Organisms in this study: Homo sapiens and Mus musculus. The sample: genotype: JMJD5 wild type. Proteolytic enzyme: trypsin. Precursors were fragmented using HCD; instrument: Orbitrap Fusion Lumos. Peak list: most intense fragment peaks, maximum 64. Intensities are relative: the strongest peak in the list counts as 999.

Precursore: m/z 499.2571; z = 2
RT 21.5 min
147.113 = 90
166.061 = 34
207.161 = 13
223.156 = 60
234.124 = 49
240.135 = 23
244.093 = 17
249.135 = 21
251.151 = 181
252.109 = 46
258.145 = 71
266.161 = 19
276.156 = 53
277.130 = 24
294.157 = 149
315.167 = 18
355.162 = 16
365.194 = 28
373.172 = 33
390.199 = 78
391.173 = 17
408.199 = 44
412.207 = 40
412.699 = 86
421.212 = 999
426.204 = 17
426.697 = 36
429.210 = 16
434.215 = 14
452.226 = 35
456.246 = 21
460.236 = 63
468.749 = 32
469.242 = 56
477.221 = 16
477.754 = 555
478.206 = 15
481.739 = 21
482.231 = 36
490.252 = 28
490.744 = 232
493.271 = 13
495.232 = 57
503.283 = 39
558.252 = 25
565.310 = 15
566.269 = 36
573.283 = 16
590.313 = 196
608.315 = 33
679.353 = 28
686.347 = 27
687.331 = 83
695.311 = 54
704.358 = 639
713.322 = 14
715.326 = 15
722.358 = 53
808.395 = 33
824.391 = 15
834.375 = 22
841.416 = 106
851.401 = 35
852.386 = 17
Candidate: [Carbamyl]-LHNSLNEK
P(correct): 85%
Monoisotopic mass: 996.4989 Da; Precursor error: +0.8 ppm; Bonds covered: 7 of 7; Neutral mass: 996.500 Da; Stretches of unproven order: none
Explained peaks: 147.113 = y1, 276.156 = y2, 390.199 = y3, 503.283 = y4, 590.313 = y5, 704.358 = y6, 841.416 = y7, 421.212 = y7^2, 294.157 = b2, 408.199 = b3, 495.232 = b4, 608.315 = b5, 722.358 = b6, 851.401 = b7, 426.204 = b7^2, 258.145 = y2-H2O, 373.172 = y3-NH3, 573.283 = y5-NH3, 686.347 = y6-H2O, 687.331 = y6-NH3, 824.391 = y7-NH3, 412.207 = y7-H2O^2, 412.699 = y7-NH3^2, 391.173 = b3-NH3, 477.221 = b4-H2O, 478.206 = b4-NH3, 834.375 = b7-NH3, 266.161 = a2, 490.252 = p-H2O^2, 490.744 = p-NH3^2, 244.093 = int NE, 252.109 = int HN, 315.167 = int NSL, 429.210 = int NSLN, 452.226 = int HNSL